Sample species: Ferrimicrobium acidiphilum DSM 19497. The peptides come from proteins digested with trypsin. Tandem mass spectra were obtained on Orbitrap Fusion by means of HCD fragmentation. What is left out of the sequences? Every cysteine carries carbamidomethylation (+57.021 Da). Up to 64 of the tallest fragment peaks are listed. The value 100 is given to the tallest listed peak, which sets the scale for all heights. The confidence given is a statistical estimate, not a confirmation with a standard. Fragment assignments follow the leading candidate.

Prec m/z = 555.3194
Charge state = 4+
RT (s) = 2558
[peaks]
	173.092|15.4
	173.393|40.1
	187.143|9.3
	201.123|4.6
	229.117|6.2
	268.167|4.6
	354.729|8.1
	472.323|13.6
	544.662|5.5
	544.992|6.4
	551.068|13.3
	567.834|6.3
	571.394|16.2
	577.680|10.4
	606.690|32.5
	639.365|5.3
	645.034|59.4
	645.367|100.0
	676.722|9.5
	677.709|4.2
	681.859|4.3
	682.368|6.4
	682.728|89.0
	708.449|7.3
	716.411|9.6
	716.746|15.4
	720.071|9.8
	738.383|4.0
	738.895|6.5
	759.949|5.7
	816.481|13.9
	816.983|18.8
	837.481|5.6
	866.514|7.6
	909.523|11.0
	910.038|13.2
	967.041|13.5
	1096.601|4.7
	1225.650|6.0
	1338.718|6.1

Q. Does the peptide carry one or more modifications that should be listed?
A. Modifications to report: none.

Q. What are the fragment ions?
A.
173.092,b2
201.123,internal SI
229.117,internal LD
268.167,b3-H2O
354.729,y6++
472.323,y4
544.662,y14+++
544.992,y14+++ M+1
551.068,p-NH3++++
567.834,y10++
571.394,y5
577.680,y15+++
606.690,y16+++
645.034,y17+++
645.367,y17+++ M+1
682.728,y18+++
708.449,y6
716.411,y19+++
716.746,y19+++ M+1
816.481,y14++
816.983,y14++ M+1
967.041,y17++

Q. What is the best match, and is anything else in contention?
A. ATLDSVLDRLPSIEHVVVVR
How sure: almost certain, 99%

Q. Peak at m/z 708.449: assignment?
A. mz=708.449; ion=y6; description=the last 6 residues (HVVVVR), charge 1+

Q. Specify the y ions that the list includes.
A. y4, y5, y6, y10, y14, y15, y16, y17, y18 and y19.

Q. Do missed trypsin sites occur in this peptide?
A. Missed cleavages: 1; C-terminal to R9.

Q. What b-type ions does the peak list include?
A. b2.